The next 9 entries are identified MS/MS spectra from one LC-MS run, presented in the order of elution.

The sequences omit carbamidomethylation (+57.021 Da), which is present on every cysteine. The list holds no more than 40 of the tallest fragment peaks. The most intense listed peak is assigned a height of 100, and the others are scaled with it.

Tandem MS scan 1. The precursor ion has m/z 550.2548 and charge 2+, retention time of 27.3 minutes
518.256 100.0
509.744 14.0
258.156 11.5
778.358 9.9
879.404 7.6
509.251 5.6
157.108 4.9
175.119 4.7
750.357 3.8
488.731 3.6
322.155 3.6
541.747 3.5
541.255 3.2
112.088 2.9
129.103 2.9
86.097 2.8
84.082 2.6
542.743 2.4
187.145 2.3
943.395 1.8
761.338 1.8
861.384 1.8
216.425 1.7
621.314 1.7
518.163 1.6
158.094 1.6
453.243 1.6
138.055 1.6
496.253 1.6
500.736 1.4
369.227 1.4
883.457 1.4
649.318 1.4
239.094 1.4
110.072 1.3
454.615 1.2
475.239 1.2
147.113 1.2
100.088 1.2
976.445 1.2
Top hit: RPMTYEM[Oxidation]R (0.90)
Formula: C45H74N14O14S2
Calculated monoisotopic mass: 1098.4950 Da
Intensity explained: 71%
Ions assigned: imm R-NH3 112.088, y1-H2O 157.108, y1-NH3 158.094, y1 175.119, y2-CH4SO 258.156, y2 322.155, parent-CH4SO(2+) 518.256, parent-H2O(2+) 541.255, parent-NH3(2+) 541.747, b5 649.318, b6-NH3 761.338, b6 778.358, y7-CH4SO 879.404, y7 943.395

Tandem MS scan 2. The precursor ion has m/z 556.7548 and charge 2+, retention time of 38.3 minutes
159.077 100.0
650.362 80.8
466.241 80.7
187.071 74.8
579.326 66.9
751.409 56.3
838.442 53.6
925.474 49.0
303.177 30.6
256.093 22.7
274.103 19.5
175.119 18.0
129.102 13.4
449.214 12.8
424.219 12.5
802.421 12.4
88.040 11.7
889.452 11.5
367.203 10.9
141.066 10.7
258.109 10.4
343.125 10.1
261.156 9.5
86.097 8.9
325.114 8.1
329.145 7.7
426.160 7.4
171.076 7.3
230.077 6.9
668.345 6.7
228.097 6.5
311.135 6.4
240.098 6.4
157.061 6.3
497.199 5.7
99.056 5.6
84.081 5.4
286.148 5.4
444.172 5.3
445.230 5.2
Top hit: DNNTLMYNK (0.90)
Formula: C46H73N13O17S
Calculated monoisotopic mass: 1111.4968 Da
Intensity explained: 8%
Ions assigned: imm K-NH3 84.081, imm L/I 86.097, a1 88.040, y1-H2O 129.102, b2 230.077, y2 261.156, y3 424.219, y5 668.345
Looks chimeric with: DASSTAIYGAR [z=2] - y1 175.119, b2 187.071, b3 274.103, y3 303.177, y4 466.241, y5 579.326, y6 650.362, y7 751.409, y8 838.442, y9 925.474

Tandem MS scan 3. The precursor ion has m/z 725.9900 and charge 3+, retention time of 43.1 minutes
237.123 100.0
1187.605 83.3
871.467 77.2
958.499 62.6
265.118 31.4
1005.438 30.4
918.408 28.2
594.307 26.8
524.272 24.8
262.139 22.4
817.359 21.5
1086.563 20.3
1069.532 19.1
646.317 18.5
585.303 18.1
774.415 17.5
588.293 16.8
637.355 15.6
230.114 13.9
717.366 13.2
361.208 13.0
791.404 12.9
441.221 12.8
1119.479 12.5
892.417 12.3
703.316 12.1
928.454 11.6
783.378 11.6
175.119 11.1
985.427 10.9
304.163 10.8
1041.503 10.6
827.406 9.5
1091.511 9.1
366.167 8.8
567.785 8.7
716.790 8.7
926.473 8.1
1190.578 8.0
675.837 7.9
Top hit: M[Oxidation]SSAGGNTNELLSDHPSDATR (0.90)
Formula: C85H138N28O37S
Calculated monoisotopic mass: 2174.9498 Da
Intensity explained: 7%
Ions assigned: y1 175.119, y6 646.317, y7 783.378, y17(2+) 892.417, y9 985.427
Looks chimeric with: TYTQSPHLYVDK [z=2] - y2 262.139, b2 265.118, y3 361.208, b3 366.167, y4 524.272, y5 637.355, y6 774.415, y7 871.467, b8 928.454, y8 958.499, y9 1086.563, b9 1091.511, y10 1187.605, b10 1190.578

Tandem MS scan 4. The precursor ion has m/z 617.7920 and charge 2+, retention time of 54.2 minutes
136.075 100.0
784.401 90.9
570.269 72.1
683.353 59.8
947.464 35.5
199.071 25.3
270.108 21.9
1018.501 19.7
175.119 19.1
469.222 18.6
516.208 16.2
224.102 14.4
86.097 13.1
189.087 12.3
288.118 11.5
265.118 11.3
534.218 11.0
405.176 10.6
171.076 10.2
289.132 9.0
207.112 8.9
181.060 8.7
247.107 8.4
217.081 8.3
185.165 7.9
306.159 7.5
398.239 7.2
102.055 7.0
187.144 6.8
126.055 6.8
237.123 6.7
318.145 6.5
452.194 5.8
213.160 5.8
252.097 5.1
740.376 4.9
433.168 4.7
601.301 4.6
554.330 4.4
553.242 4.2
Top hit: ESAYTITYMR (0.99)
Formula: C54H83N13O18S
Calculated monoisotopic mass: 1233.5700 Da
Intensity explained: 82%
Ions assigned: imm L/I 86.097, a1 102.055, imm Y 136.075, y1 175.119, a2 189.087, b2-H2O 199.071, b2 217.081, YT-CO internal 237.123, YT-H2O internal 247.107, YT internal 265.118, b3-H2O 270.108, b3 288.118, y2-NH3 289.132, y2 306.159, b4-H2O 433.168, y3-NH3 452.194, y3 469.222, b5-H2O 534.218, y4-NH3 553.242, y4 570.269, y5 683.353, y6 784.401, y7 947.464, y8 1018.501

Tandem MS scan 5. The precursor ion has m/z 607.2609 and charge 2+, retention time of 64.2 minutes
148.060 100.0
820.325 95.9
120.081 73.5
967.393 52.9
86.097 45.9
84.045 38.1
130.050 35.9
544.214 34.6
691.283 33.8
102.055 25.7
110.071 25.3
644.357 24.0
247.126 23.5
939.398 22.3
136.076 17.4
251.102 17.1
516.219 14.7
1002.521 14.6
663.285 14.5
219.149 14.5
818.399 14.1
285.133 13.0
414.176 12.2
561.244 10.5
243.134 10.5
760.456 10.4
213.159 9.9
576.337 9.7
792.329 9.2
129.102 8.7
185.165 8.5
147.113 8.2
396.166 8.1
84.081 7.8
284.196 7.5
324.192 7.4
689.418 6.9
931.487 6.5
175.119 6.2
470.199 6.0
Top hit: DYQHFEFVE (0.99)
Formula: C57H72N12O18
Calculated monoisotopic mass: 1212.5088 Da
Intensity explained: 75%
Ions assigned: imm E-H2O 84.045, imm E 102.055, imm H 110.071, imm F 120.081, y1-H2O 130.050, imm Y 136.076, y1 148.060, y2 247.126, a2 251.102, HF internal 285.133, HFE-H2O internal 396.166, HFE internal 414.176, a4 516.219, b4 544.214, HFEF internal 561.244, a5 663.285, b5 691.283, a6 792.329, b6 820.325, a7 939.398, b7 967.393

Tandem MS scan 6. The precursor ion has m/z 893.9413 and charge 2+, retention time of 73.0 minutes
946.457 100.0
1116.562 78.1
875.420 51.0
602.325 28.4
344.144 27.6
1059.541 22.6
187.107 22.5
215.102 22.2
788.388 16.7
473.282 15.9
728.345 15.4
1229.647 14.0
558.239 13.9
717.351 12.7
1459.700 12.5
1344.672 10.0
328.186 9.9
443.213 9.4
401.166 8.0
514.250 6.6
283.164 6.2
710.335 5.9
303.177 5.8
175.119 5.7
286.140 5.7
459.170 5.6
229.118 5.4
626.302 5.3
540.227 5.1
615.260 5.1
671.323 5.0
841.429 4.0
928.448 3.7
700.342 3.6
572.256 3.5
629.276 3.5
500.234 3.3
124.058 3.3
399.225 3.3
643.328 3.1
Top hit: DVLDDLGIASADEGIQR (0.99)
Formula: C74H123N21O30
Calculated monoisotopic mass: 1785.8745 Da
Intensity explained: 92%
Ions assigned: y1 175.119, a2 187.107, b2 215.102, LD internal 229.118, DLG internal 286.140, y2 303.177, b3 328.186, LDD internal 344.144, DLGI internal 399.225, DDLG internal 401.166, b4 443.213, y4 473.282, b5-H2O 540.227, b5 558.239, y5 602.325, a6 643.328, b6 671.323, b7-H2O 710.335, y6 717.351, b7 728.345, y7 788.388, b8 841.429, y8 875.420, y9-H2O 928.448, y9 946.457, y10 1059.541, y11 1116.562, y12 1229.647, y13 1344.672, y14 1459.700

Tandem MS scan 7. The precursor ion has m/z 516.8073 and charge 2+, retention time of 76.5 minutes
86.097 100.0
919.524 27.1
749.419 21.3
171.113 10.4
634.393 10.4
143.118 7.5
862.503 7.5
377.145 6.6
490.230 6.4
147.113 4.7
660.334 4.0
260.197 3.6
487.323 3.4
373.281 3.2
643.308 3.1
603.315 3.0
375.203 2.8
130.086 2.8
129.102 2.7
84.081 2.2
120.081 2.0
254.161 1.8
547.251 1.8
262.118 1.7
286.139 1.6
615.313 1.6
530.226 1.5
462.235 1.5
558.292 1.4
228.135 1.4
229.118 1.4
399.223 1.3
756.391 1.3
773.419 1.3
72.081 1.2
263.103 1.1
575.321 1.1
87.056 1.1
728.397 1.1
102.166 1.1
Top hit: IGIDFNLLK (0.99)
Formula: C49H81N11O13
Calculated monoisotopic mass: 1031.6015 Da
Intensity explained: 93%
Ions assigned: imm K-NH3 84.081, imm L/I 86.097, imm N 87.056, imm F 120.081, y1-H2O 129.102, y1-NH3 130.086, a2 143.118, y1 147.113, b2 171.113, NL internal 228.135, ID internal 229.118, y2 260.197, FN internal 262.118, DF internal 263.103, GID internal 286.139, y3 373.281, FNL internal 375.203, DFN internal 377.145, b4 399.223, y4 487.323, IDFN internal 490.230, y5 634.393, b6-NH3 643.308, b6 660.334, y6 749.419, b7-NH3 756.391, b7 773.419, y7 862.503, y8 919.524

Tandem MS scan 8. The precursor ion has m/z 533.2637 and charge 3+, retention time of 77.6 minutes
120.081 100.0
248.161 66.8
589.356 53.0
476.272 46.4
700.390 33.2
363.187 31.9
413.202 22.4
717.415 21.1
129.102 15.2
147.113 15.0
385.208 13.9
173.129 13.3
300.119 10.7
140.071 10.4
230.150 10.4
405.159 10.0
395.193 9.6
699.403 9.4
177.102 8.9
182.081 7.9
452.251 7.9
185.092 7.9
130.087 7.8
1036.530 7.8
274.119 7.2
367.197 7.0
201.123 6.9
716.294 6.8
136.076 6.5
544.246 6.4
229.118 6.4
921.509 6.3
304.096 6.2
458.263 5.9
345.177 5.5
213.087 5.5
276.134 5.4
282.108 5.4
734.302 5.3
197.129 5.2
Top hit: ETSLMDGFQILDTK (0.99)
Formula: C69H112N16O25S
Calculated monoisotopic mass: 1596.7705 Da
Intensity explained: 84%
Ions assigned: imm F 120.081, y1-H2O 129.102, y1-NH3 130.087, y1 147.113, SL-CO internal 173.129, SL internal 201.123, b2-H2O 213.087, LD internal 229.118, y2-H2O 230.150, y2 248.161, FQ internal 276.134, b3-H2O 300.119, MDG internal 304.096, y3-H2O 345.177, y3 363.187, b4-H2O 413.202, y8-H2O(2+) 452.251, y4-H2O 458.263, y4 476.272, b5-H2O 544.246, y5 589.356, y6-H2O 699.403, y6-NH3 700.390, b7-H2O 716.294, y6 717.415, b7 734.302, y8 921.509, y9 1036.530

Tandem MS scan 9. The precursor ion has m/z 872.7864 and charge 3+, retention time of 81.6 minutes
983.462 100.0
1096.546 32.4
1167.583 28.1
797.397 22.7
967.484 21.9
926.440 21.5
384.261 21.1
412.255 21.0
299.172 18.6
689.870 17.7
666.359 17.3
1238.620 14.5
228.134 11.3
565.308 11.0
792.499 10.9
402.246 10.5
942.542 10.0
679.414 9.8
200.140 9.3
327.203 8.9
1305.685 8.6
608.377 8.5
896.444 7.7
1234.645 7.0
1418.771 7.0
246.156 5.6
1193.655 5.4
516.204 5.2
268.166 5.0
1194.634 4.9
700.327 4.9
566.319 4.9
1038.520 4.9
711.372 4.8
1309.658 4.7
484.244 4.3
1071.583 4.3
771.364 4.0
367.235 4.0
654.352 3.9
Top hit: ALGGLPVALTNDANAAALGEMTYGVAR (0.99)
Formula: C113H186N32O37S
Calculated monoisotopic mass: 2615.3377 Da
Intensity explained: 71%
Ions assigned: y2 246.156, GLP internal 268.166, b4 299.172, GLPV internal 367.235, a5 384.261, y4 402.246, b5 412.255, y5 565.308, b7 608.377, y6 666.359, b8 679.414, b9 792.499, y7 797.397, y8 926.440, y9 983.462, y10 1096.546, y11 1167.583, b13 1193.655, y12 1238.620, y13 1309.658
Looks chimeric with: NIVIAYEPIWAIGTGK [z=2] - b2 228.134, b3 327.203, y9 942.542, y10 1071.583, y11 1234.645, y12 1305.685, y13 1418.771

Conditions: Source organism: Segatella baroniae B14. Experimental condition: strain: B14; material: cells; medium: M2-B. The proteins were cleaved with trypsin. Instrument: Q Exactive HF; fragmentation: HCD.